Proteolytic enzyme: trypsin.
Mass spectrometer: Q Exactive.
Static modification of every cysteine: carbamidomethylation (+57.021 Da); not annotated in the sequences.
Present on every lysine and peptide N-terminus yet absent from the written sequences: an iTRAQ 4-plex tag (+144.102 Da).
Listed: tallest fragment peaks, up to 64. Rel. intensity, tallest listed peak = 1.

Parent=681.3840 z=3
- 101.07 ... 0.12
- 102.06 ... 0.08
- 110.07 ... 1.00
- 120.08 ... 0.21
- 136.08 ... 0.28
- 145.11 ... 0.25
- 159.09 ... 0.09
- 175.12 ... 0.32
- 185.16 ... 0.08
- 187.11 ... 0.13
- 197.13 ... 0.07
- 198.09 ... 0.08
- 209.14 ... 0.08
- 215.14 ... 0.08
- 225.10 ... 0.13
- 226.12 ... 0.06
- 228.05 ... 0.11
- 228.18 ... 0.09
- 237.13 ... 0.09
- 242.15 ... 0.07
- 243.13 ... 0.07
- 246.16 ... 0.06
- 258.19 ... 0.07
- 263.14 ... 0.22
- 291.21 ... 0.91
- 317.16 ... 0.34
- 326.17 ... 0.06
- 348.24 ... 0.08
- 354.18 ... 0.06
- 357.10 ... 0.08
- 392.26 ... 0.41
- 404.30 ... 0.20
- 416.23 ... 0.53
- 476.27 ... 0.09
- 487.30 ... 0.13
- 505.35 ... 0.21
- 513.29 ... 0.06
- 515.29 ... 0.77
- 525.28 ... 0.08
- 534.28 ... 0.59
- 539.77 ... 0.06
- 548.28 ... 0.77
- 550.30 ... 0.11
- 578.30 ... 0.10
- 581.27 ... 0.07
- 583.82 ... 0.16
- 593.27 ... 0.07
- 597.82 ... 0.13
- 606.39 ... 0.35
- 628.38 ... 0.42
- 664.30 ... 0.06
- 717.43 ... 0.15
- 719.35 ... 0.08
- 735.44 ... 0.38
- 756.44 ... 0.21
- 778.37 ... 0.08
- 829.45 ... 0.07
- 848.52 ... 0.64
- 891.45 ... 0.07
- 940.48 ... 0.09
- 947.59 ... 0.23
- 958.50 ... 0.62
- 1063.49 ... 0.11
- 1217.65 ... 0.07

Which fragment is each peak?
291.21 y1 +K, 392.26 y2 +T, 505.35 y3 +L, 606.39 y4 +T, 735.44 y5 +E, 848.52 y6 +I, 947.59 y7 +V, 317.16 b2 +GD, 416.23 b3 +V, 515.29 b4 +V, 628.38 b5 +L, 756.44 b6 +Q, 958.50 b8 +SD, 548.28 b9++ +H, 597.82 b10++ +V, 717.43 y5-H2O, 940.48 b8-H2O, 539.77 b9-NH3++, 487.30 a4, 197.13 internal-TL-H2O, 209.14 internal-HV-CO, 215.14 internal-TL, 237.13 internal-HV, 242.15 internal-LQ, 243.13 internal-IE, 101.07 imm(Q), 102.06 imm(E), 110.07 imm(H), 145.11 whole tag

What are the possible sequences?
GDVVLQSDHVIETLTK (secure)

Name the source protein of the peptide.
Unconventional myosin-Ic (Myo1c, Q9WTI7), residues 990 to 1005.

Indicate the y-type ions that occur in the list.
y1, y2, y3, y4, y5, y6 and y7.

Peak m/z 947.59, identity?
m/z 947.59: y7, the last 7 residues (VIETLTK), charge 1+.

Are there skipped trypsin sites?
It has none.